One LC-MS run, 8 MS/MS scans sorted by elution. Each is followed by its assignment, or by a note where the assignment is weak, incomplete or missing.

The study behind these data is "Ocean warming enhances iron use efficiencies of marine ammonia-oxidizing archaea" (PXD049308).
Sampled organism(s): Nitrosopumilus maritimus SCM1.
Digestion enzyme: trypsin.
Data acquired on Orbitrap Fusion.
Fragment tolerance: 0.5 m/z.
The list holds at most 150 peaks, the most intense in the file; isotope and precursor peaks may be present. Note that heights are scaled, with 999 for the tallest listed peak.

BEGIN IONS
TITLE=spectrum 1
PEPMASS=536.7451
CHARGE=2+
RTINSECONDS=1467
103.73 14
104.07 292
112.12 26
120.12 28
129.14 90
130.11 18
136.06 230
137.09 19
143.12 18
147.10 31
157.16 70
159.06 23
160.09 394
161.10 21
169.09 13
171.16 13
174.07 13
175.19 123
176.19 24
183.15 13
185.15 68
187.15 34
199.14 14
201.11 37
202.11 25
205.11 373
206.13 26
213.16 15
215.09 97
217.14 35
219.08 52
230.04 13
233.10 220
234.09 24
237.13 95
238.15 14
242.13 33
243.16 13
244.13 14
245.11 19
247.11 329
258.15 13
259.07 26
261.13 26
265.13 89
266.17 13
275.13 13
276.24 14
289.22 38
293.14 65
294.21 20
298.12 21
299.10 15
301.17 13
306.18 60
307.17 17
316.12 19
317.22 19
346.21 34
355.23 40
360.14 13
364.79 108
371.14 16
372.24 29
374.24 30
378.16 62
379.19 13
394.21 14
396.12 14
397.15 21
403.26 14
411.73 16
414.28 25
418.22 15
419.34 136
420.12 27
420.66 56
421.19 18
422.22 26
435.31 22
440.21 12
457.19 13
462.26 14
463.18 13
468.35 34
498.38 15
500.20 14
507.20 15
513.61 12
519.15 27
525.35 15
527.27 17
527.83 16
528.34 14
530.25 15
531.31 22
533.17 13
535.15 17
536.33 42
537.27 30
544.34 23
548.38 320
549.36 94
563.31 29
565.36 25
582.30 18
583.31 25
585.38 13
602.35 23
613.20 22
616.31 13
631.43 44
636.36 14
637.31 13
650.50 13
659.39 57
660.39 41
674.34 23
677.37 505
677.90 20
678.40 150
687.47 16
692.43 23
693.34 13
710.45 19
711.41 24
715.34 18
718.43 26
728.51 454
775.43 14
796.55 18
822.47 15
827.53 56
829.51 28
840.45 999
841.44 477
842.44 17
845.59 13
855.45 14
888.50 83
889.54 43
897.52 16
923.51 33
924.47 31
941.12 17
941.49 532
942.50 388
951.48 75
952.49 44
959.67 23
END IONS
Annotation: 175.19 [y1 +R], 306.18 [y2 +M], 419.34 [y3 +L], 548.38 [y4 +E], 677.37 [y5 +E], 840.45 [y6 +Y], 941.49 [y7 +T], 233.10 [b2 +MT], 157.16 [y1-H2O], 289.22 [y2-NH3], 531.31 [y4-NH3], 659.39 [y5-H2O], 923.51 [y7-H2O], 215.09 [b2-H2O], 378.16 [b3-H2O], 205.11 [a2], 136.06 [immonium Y], 379.19 [b3-H2O isotope], 549.36 [y4 isotope], 841.44 [y6 isotope], 942.50 [y7 isotope]
Leading candidate: MTYEELMR (high, 99%)
Cleavages seen: 7 of 7; Order not shown by the fragments: none

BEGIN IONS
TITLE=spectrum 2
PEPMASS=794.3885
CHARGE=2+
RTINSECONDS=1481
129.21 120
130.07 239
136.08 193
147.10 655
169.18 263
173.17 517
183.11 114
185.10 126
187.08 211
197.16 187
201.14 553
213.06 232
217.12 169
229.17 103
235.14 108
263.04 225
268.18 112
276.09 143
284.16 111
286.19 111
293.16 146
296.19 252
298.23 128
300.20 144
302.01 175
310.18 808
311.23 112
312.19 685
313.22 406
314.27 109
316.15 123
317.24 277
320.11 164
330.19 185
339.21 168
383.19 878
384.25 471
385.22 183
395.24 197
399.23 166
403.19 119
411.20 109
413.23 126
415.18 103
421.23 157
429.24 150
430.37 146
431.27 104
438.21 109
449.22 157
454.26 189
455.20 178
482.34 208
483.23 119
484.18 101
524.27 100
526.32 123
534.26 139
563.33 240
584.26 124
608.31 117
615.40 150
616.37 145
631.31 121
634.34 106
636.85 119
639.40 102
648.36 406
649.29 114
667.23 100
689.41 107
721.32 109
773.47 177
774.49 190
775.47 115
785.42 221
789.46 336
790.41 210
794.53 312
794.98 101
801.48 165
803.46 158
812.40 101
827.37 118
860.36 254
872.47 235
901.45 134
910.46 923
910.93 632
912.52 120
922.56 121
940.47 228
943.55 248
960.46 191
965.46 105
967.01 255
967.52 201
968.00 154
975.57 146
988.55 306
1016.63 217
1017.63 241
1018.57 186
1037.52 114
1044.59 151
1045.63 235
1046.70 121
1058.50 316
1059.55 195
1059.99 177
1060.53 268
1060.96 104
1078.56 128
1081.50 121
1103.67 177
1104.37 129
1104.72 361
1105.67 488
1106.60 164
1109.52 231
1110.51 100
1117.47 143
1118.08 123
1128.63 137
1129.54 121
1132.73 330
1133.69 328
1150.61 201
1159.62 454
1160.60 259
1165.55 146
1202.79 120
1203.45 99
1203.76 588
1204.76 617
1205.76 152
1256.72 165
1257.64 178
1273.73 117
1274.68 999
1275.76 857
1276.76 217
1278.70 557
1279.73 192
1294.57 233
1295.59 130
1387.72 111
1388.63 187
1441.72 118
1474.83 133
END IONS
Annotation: 147.10 [y1 +Q], 310.18 [y2 +Y], 438.21 [y3 +Q], 648.36 [y5 +PL], 872.47 [y7 +SH], 943.55 [y8 +A], 1058.50 [y9 +D], 1159.62 [y10 +T], 1274.68 [y11 +D], 1387.72 [y12 +L], 1474.83 [y13 +S], 201.14 [b2 +LS], 314.27 [b3 +L], 429.24 [b4 +D], 803.46 [b8], 940.47 [b9 +H], 1037.52 [b10 +P], 1150.61 [b11 +L], 1278.70 [b12 +Q], 1441.72 [b13 +Y], 130.07 [y1-NH3], 293.16 [y2-NH3], 421.23 [y3-NH3], 534.26 [y4-NH3], 183.11 [b2-H2O], 296.19 [b3-H2O], 411.20 [b4-H2O], 173.17 [a2], 286.19 [a3], 136.08 [immonium Y], 649.29 [y5 isotope], 1059.55 [y9 isotope], 1160.60 [y10 isotope], 1275.76 [y11 isotope], 1279.73 [b12 isotope]
Leading candidate: LSLDTDASHPLQYQ (high, 99%)
Cleavages seen: 13 of 13; Order not shown by the fragments: none

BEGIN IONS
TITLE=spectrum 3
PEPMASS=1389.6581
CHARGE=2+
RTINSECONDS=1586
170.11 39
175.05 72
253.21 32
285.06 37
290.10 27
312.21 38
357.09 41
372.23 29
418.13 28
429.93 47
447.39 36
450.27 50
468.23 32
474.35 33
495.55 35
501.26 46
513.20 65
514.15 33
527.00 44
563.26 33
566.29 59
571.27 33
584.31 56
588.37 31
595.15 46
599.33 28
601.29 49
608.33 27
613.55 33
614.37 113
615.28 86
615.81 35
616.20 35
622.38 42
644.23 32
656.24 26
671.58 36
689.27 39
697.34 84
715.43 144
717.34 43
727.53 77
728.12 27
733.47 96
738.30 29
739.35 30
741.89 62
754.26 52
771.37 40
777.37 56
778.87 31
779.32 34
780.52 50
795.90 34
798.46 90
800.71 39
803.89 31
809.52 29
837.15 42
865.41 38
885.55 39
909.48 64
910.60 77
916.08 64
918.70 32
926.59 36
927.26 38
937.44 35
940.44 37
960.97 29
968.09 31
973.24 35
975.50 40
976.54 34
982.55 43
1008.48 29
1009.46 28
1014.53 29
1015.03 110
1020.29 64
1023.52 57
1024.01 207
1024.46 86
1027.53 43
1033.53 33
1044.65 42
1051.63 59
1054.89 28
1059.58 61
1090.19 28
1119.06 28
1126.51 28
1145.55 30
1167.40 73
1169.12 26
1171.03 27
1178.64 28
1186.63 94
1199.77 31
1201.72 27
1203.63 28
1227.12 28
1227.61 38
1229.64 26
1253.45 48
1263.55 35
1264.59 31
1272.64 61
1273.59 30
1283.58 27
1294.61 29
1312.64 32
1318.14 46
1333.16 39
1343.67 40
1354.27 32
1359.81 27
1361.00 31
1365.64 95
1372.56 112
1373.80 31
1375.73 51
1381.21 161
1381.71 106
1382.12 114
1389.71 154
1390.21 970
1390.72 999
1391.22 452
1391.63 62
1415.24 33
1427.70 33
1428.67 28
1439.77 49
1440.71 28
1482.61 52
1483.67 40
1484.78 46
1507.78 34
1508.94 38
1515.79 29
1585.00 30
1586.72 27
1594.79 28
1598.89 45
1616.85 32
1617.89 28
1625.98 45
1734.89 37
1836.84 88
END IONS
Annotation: 175.05 [y1 +R], 312.21 [y2 +H], 513.20 [y4 +NS], 614.37 [y5 +T], 727.53 [y6 +L], 798.46 [y7 +A], 1272.64 [y11], 918.70 [y17 2+], 733.47 [b8], 644.23 [b7-H2O], 715.43 [b8-H2O], 982.55 [b11-H2O], 1229.64 [b13-H2O], 1273.59 [y11 isotope]
Leading candidate: SGALTMTAPIGC(cam)SGTTSC(cam)NLALTNSHR (fairly high, 90%)
Cleavages seen: 9 of 26; Order not shown by the fragments: S1-A8, P9-I10, G11-T16, S17-L20, N24-S25

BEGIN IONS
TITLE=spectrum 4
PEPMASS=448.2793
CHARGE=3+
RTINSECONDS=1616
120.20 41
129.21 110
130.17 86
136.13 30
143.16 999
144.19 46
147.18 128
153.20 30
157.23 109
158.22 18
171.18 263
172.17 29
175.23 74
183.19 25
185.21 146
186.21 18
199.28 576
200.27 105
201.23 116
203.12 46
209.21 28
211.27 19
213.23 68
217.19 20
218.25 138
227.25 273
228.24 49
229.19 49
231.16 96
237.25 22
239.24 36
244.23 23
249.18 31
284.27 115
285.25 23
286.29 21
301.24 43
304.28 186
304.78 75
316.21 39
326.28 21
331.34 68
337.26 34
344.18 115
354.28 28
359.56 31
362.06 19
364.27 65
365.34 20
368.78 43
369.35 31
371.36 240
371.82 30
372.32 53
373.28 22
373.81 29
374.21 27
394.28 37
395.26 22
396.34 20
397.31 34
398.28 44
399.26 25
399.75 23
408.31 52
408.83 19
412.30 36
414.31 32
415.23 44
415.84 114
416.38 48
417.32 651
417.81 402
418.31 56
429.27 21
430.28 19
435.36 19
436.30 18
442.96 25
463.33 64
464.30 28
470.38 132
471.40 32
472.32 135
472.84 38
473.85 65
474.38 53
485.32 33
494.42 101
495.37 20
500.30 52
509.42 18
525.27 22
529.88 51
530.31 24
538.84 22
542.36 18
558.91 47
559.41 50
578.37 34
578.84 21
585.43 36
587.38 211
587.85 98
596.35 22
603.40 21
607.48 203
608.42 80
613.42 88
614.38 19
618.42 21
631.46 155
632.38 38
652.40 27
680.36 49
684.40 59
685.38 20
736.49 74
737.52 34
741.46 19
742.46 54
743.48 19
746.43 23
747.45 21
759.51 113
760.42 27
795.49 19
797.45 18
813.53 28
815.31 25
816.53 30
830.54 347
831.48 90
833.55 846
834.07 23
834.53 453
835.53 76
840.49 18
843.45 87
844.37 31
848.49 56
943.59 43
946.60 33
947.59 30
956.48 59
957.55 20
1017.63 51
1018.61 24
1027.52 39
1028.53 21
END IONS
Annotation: 175.23 [y1 +R], 371.36 [y3 +PV], 470.38 [y4 +V], 833.55 [y7 +PEH], 417.32 [y7 2+], 946.60 [y8 +I], 1017.63 [y9 +A], 227.25 [b2 +LL], 326.28 [b3 +V], 397.31 [b4 +A], 157.23 [y1-H2O], 199.28 [a2], 304.28 [b6 2+ or y5 2+], 607.48 [y5 or b6], 471.40 [y4 isotope], 1018.61 [y9 isotope]
Leading candidate: LLVAIPEHVPVR (high, 99%)
Cleavages seen: 7 of 11; Order not shown by the fragments: P6-H8, P10-V11

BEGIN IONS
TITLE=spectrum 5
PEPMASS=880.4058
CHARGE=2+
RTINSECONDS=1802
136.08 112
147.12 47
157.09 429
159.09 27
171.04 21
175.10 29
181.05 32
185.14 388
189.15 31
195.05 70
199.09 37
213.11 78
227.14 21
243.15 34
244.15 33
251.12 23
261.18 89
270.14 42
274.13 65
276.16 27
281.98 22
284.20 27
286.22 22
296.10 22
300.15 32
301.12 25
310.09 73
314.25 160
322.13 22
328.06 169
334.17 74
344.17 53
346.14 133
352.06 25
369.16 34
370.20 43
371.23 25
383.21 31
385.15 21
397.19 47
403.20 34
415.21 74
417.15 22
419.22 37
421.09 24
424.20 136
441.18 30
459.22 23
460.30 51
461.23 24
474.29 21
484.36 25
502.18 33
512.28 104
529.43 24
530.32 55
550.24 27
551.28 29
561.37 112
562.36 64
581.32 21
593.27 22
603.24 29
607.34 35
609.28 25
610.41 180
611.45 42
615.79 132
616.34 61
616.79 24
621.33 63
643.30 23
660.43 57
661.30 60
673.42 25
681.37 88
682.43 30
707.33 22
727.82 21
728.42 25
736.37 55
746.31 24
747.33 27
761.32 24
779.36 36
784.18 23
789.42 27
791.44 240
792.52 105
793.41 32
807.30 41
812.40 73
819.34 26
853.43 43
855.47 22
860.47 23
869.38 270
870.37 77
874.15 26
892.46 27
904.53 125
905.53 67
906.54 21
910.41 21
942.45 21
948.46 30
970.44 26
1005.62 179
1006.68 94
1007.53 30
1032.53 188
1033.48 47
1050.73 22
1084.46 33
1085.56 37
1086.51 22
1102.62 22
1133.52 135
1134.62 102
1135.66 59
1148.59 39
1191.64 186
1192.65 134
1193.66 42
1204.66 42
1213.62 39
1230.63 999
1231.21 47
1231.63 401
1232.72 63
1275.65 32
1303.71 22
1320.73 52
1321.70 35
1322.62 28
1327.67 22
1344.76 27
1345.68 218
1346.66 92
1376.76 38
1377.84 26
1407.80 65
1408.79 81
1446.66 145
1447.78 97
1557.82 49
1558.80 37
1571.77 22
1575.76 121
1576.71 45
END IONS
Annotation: 147.12 [y1 +K], 261.18 [y2 +N], 424.20 [y3 +Y], 610.41 [y4 +W], 681.37 [y5 +A], 812.40 [y6 +M], 869.38 [y7 +G], 1032.53 [y8 +Y], 1133.52 [y9 +T], 1230.63 [y10 +P], 615.79 [y10 2+], 1345.68 [y11 +D], 1446.66 [y12 +T], 1575.76 [y13 +E], 185.14 [b2 +AI], 314.25 [b3 +E], 415.21 [b4 +T], 530.32 [b5 +D], 728.42 [b7 +PT], 948.46 [b9 +YG], 1213.62 [y10-NH3], 1327.67 [y11-H2O], 1557.82 [y13-H2O], 397.19 [b4-H2O], 512.28 [b5-H2O], 609.28 [b6-H2O], 157.09 [a2], 286.22 [a3], 136.08 [immonium Y], 159.09 [immonium W], 611.45 [y4 isotope], 682.43 [y5 isotope], 870.37 [y7 isotope], 1033.48 [y8 isotope], 1134.62 [y9 isotope], 1346.66 [y11 isotope], 1447.78 [y12 isotope], 1576.71 [y13 isotope]
Leading candidate: AIETDPTYGMAWYNK (high, 99%)
Cleavages seen: 13 of 14; Order not shown by the fragments: A1-I2

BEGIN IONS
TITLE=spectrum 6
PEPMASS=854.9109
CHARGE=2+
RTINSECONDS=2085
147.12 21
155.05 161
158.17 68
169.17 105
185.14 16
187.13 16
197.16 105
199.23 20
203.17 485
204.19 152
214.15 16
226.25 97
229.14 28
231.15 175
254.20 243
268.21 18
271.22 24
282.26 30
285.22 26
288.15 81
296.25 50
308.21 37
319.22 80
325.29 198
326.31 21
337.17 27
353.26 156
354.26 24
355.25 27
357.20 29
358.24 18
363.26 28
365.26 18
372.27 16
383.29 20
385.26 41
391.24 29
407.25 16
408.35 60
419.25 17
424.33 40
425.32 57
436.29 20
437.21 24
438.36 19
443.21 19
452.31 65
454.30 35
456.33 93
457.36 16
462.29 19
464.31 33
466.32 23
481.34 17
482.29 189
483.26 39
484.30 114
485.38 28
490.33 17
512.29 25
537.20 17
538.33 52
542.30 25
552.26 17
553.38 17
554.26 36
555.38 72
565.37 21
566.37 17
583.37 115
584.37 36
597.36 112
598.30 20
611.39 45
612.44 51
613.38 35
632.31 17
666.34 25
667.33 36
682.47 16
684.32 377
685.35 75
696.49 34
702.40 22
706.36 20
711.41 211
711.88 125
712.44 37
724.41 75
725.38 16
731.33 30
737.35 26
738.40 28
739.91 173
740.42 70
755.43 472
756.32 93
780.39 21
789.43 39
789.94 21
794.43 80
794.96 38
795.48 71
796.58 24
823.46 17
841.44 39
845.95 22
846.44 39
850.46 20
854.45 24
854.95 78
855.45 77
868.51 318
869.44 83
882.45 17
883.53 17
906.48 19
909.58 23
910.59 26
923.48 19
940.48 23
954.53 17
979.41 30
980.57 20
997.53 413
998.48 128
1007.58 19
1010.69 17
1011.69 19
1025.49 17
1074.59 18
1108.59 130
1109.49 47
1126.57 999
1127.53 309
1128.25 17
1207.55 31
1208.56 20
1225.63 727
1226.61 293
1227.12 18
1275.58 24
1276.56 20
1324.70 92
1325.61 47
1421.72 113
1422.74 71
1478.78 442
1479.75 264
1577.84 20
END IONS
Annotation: 147.12 [y1 +K], 204.19 [y2 +G], 319.22 [y3 +D], 482.29 [y4 +Y], 597.36 [y5 +D], 684.32 [y6 +S], 755.43 [y7 +A], 868.51 [y8 +L], 997.53 [y9 +E], 1126.57 [y10 +E], 1225.63 [y11 +V], 1324.70 [y12 +V], 1421.72 [y13 +P], 711.41 [y13 2+], 1478.78 [y14 +G], 739.91 [y14 2+], 1577.84 [y15 +V], 789.43 [y15 2+], 231.15 [b2 +MV], 288.15 [b3 +G], 385.26 [b4 +P], 484.30 [b5 +V], 583.37 [b6 +V], 712.44 [b7 +E], 841.44 [b8 +E], 954.53 [b9 +L], 464.31 [y4-H2O], 666.34 [y6-H2O], 667.33 [y6-NH3], 737.35 [y7-H2O], 738.40 [y7-NH3], 979.41 [y9-H2O], 1108.59 [y10-H2O], 1207.55 [y11-H2O], 466.32 [b5-H2O], 565.37 [b6-H2O], 203.17 [a2], 357.20 [a4], 456.33 [a5], 555.38 [a6], 845.95 [p-H2O 2+], 483.26 [y4 isotope], 485.38 [b5 isotope], 584.37 [b6 isotope], 598.30 [y5 isotope], 685.35 [y6 isotope], 756.32 [y7 isotope], 869.44 [y8 isotope], 998.48 [y9 isotope], 1127.53 [y10 isotope], 1226.61 [y11 isotope], 1325.61 [y12 isotope], 1422.74 [y13 isotope], 1479.75 [y14 isotope]
Leading candidate: MVGPVVEELASDYDGK (high, 99%)
Cleavages seen: 15 of 15; Order not shown by the fragments: none

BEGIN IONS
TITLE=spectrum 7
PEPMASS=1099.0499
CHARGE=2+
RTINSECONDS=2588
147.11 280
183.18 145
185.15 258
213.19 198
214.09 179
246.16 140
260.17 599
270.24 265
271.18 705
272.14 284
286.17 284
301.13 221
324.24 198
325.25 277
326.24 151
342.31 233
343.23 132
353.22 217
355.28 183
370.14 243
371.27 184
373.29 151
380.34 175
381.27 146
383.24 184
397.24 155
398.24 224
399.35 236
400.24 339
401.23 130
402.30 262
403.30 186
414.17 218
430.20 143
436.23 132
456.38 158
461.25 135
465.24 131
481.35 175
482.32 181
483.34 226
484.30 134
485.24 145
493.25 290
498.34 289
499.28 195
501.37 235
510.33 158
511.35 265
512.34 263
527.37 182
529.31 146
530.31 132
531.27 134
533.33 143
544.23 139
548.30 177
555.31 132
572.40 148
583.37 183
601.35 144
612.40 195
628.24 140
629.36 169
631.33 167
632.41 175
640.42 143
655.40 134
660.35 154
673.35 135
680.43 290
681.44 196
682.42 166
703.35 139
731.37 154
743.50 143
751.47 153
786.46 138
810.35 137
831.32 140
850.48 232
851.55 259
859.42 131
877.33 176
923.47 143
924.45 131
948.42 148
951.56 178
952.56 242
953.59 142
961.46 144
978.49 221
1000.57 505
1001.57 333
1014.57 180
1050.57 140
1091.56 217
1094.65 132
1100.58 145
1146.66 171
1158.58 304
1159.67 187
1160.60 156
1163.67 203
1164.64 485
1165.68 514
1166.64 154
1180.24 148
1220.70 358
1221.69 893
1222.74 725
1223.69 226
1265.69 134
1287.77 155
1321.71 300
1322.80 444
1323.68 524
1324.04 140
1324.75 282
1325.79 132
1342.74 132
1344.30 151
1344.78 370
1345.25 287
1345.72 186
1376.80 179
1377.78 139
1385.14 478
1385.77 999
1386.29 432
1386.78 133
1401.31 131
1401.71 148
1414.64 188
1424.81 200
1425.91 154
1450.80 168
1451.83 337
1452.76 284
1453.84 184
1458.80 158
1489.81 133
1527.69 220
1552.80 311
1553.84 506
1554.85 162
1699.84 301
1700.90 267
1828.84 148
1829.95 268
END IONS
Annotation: 147.11 [y1 +K], 246.16 [y2 +V], 402.30 [y4 +GV], 533.33 [y5 +M], 680.43 [y6 +F], 850.48 [y8 +GI], 951.56 [y9 +T], 1163.67 [y11 +PD], 1220.70 [y12 +G], 1321.71 [y13 +T], 1450.80 [y14 +E], 271.18 [b3 +VNG], 370.14 [b4 +V], 353.22 [b4-NH3], 481.35 [b5-H2O], 482.32 [b5-NH3], 628.24 [b6-H2O], 629.36 [b6-NH3], 859.42 [b8-NH3], 342.31 [a4]
Leading candidate: VNGVEFTETGPDTGIFMGVVK (fairly high, 90%)
Cleavages seen: 13 of 20; Order not shown by the fragments: V1-G3, E5-T7, P11-D12, G14-I15, G18-V19

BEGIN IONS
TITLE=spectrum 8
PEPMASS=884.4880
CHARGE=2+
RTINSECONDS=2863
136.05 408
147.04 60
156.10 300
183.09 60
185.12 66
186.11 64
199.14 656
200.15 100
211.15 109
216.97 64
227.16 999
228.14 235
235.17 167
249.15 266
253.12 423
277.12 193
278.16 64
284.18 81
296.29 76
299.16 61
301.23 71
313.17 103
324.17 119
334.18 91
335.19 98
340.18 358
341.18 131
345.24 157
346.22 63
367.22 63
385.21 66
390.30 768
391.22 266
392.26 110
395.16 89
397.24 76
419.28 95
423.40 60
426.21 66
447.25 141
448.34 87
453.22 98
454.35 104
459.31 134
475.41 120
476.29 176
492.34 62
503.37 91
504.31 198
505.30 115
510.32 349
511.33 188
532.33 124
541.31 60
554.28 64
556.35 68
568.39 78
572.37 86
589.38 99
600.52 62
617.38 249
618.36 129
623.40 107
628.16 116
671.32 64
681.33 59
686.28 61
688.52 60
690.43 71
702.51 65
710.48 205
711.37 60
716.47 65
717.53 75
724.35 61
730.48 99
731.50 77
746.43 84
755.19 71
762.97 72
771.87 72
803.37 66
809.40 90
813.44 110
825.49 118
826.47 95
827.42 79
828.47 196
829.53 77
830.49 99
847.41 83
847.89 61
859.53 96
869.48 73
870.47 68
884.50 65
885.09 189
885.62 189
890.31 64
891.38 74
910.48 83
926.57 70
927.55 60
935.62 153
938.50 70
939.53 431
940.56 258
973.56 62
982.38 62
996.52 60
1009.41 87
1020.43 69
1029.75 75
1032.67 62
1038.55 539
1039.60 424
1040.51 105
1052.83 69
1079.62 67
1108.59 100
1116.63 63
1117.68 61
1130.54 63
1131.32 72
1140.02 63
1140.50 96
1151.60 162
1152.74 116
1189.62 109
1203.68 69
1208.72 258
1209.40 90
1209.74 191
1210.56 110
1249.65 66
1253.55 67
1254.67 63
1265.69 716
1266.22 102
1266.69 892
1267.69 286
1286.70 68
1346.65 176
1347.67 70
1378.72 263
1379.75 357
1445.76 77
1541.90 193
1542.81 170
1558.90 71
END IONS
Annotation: 147.04 [y1 +K], 503.37 [y4 +NNK], 1541.90 [y14], 227.16 [b2 +EP], 340.18 [b3 +L], 1265.69 [b12], 1379.75 [b13 +N], 199.14 [a2], 1542.81 [y14 isotope]
Leading candidate: EPLDGVSLMPLINNKK (low, 60%); PELDGVSLMPLINNKK (very low, 10%); something else (very low, 30%)
Two adjacent residues could be the other way round.